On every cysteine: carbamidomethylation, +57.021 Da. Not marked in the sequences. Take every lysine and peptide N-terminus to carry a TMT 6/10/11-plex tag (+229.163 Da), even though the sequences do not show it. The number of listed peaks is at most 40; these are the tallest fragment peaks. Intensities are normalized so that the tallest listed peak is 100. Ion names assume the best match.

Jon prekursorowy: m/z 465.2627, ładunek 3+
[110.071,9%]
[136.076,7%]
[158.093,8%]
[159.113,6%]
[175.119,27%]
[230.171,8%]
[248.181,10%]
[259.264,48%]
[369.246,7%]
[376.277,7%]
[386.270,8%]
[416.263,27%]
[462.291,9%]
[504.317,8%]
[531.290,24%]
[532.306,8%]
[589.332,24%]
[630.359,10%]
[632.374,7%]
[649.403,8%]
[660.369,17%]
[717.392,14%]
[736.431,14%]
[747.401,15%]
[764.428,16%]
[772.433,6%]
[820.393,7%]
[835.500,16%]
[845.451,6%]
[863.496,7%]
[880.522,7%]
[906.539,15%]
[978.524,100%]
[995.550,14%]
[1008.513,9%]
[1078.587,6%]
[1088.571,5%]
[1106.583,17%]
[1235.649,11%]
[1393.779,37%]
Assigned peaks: 136.076 -> imm Y, 158.093 -> y(1)-NH3, 175.119 -> y(1), 230.171 -> whole tag, 386.270 -> b(1), 416.263 -> y(3), 531.290 -> y(4), 532.306 -> b(2)-NH3, 589.332 -> b(3)-NH3, 630.359 -> y(5), 660.369 -> b(4)-NH3, 717.392 -> y(6), 736.431 -> a(5), 747.401 -> b(5)-NH3, 764.428 -> b(5), 835.500 -> a(6), 845.451 -> y(8), 863.496 -> b(6), 978.524 -> b(7), 1008.513 -> y(9), 1078.587 -> a(8), 1088.571 -> b(8)-H2O, 1106.583 -> b(8), 1393.779 -> prec
Best hit: RYGASVDQIR
Posterior probability: 0.99
Molecular formula: C57[13C]4H101N18[15N]O18
Calculated mass: 1392.7677 Da
Mass error: -1.0 ppm
Share of listed intensity explained: 71%
Cleavages seen: 8 of 9
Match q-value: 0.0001
Source protein: Putative sporulation-specific glycosylase YdhD (ydhD, O05495)
Residues: 18-27
Protein's organism: Bacillus subtilis
Measured neutral mass: 1392.766 Da
Order not shown by the fragments: G3-A4

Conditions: Organism: Bacillus subtilis PY79. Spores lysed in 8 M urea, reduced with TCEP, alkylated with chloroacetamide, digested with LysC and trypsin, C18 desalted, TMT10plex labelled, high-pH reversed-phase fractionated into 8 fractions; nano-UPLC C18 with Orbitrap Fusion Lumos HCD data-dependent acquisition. Conditions of this sample: strain: PY79; material: mature spores; extract: high pH reversed-phase peptide fraction; fraction: 3. Digestion protease: trypsin.